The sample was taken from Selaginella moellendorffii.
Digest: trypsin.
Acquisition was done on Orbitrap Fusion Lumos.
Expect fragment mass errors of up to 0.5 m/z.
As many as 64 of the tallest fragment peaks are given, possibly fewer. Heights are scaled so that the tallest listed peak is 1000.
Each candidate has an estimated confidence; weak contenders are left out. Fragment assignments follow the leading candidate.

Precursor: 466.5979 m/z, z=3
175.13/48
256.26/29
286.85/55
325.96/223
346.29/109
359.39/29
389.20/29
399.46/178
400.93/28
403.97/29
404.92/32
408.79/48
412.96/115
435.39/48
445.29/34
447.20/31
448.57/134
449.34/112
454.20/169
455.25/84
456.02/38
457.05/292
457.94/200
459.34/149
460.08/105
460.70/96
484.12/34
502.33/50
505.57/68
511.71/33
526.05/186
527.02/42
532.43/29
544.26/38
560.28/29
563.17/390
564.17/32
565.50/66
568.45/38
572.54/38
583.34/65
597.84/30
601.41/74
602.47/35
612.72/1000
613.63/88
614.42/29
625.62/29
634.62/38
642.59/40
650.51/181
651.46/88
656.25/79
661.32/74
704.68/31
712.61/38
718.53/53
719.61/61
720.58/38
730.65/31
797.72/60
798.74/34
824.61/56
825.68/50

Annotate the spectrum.
y4: 454.20
y6 +PV: 650.51
y6²⁺: 325.96
y7²⁺ +F: 399.46
y9²⁺ +IV: 505.57
y10²⁺ +D: 563.17
y11²⁺ +V: 612.72
b2 +SS: 175.13
b4 +VD: 389.20
b5 +I: 502.33
b6 +V: 601.41
prec-H2O³⁺: 460.70
b6 M+1: 602.47
y6 M+1: 651.46

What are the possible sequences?
SSVDIVFPVIHGK 99%